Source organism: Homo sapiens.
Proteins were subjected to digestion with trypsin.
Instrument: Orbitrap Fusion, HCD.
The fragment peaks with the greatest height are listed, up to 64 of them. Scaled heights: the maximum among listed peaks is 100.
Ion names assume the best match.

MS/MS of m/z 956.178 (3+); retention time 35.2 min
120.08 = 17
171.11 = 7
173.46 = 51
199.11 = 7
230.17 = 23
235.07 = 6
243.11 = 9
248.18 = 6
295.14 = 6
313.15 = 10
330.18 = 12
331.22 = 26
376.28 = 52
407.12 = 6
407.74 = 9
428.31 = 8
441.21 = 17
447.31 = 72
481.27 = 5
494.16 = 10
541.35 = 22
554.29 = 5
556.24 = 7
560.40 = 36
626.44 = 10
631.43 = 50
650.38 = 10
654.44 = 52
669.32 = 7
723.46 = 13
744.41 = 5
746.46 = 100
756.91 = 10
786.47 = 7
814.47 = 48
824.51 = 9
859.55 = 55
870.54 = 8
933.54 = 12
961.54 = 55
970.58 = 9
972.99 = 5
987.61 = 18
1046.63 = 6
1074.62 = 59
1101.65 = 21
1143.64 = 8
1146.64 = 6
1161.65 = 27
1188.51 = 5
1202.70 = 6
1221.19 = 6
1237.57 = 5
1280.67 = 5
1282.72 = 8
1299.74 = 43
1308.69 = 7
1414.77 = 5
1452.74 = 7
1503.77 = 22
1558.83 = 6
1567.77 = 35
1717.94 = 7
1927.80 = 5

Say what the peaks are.
  120.08 imm(F)
  171.11 PT-CO internal
  199.11 PT internal
  230.17 intact tag
  235.07 SM[+15.9949] internal
  243.11 NQ internal
  295.14 PTN-H2O internal
  313.15 PTN internal
  331.22 b1
  376.28 y1
  407.12 M[+15.9949]GSD internal
  441.21 PTNQ internal
  447.31 y2
  541.35 b3
  554.29 PTNQI internal
  560.40 y3
  626.44 a4
  631.43 y4
  650.38 y10++
  654.44 b4
  669.32 PTNQID internal
  744.41 PLIC[+57.0215]FL internal
  746.46 y5
  786.47 a5
  814.47 b5
  859.55 y6
  933.54 a6
  961.54 b6
  970.58 y7-NH3
  987.61 y7
  1046.63 a7
  1074.62 b7
  1101.65 y8
  1143.64 b8-H2O
  1161.65 b8
  1202.70 y9
  1282.72 y10-NH3
  1299.74 y10
  1308.69 b9
  1414.77 y11
  1452.74 b11
  1503.77 b12-CH4SO
  1558.83 y13
  1567.77 b12

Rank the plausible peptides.
#1 [+229.1629]-TPLIC[+57.0215]FLSM[+15.9949]GSDPTNQIDALAK[+229.1629] (99%)

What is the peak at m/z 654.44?
Peak m/z 654.44 -> b4: the first 4 residues (TPLI), charge 1+.

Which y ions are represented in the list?
y1, y2, y3, y4, y5, y6, y7, y8, y9, y10, y11 and y13.

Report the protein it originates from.
Dynein axonemal heavy chain 8 (DNAH8, Q96JB1), residues 3908 to 3929.

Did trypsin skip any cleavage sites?
None present.